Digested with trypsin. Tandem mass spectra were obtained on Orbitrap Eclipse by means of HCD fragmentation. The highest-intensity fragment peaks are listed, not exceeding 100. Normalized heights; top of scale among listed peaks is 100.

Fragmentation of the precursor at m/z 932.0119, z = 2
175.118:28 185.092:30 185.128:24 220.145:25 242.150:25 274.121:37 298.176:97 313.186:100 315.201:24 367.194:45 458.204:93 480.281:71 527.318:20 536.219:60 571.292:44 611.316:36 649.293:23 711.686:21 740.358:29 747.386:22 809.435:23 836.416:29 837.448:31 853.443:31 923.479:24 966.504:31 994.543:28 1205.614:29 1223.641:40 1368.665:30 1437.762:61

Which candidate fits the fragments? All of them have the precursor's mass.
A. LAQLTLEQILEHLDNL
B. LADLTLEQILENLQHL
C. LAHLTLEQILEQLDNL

The answer is LAQLTLEQILEHLDNL, option A. Ion types: b and y; matched: 8 for A, 1 for B and 2 for C.

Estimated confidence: near certain, 99%
Labelled peaks: {"185.128": "b2", "313.186": "b3", "527.318": "b5", "611.316": "y5", "740.358": "y6", "836.416": "y7-NH3", "853.443": "y7", "1205.614": "y10-H2O", "1223.641": "y10", "1437.762": "y12"}